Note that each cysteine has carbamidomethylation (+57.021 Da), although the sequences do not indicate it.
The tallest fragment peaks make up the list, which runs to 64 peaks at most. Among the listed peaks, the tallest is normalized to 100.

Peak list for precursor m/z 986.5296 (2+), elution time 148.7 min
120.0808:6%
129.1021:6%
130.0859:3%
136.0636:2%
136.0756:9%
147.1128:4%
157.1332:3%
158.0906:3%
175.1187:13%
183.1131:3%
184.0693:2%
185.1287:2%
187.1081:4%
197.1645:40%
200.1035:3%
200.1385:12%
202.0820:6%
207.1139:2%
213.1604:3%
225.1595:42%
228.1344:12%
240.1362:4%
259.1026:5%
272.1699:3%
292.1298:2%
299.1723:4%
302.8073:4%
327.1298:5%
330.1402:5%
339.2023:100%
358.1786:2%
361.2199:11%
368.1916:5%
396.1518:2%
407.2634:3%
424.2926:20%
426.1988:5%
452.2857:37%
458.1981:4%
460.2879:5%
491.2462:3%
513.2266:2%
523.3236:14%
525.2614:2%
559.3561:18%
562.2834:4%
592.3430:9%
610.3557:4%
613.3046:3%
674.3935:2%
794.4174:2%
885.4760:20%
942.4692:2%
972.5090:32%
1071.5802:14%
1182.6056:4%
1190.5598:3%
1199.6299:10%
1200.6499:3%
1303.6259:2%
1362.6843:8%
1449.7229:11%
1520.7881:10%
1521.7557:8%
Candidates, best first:
1. [Delta:H(2)C(2)]-VVNIASYQVSPNDVVSVR (0.90)
Error: +1.1 ppm
Share of listed intensity explained: 77%
Bond coverage: 13 of 17
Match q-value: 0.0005
Species: Proteus mirabilis
Order not shown by the fragments: V1-V2, P11-D13, S16-V17
Annotated peaks:
y1 175.1187
y3 361.2199
y4 460.2879
y5 559.3561
y8 885.4760
y9 972.5090
y10 1071.5802
y11 1199.6299
y13 1449.7229
b2 225.1595
b3 339.2023
b4 452.2857
b5 523.3236
b6 610.3557
y1-NH3 158.0906
y11-NH3 1182.6056
b6-H2O 592.3430
a2 197.1645
a4 424.2926
int. IA-CO 157.1332
int. IA 185.1287
int. VS 187.1081
int. NI-CO 200.1385
int. NI 228.1344
int. YQ 292.1298
int. NIA 299.1723
int. PND 327.1298
int. PNDV 426.1988
imm Y 136.0756

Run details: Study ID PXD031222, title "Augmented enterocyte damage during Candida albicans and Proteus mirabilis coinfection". Species listed for the study: Candida albicans and Proteus mirabilis HI4320. Recorded for this sample: strain: HI4320; medium: KBM cell culture medium; treatment: none (unconditioned medium); time: 5 h. Cleaved with trypsin. Acquisition was done on Q Exactive HF.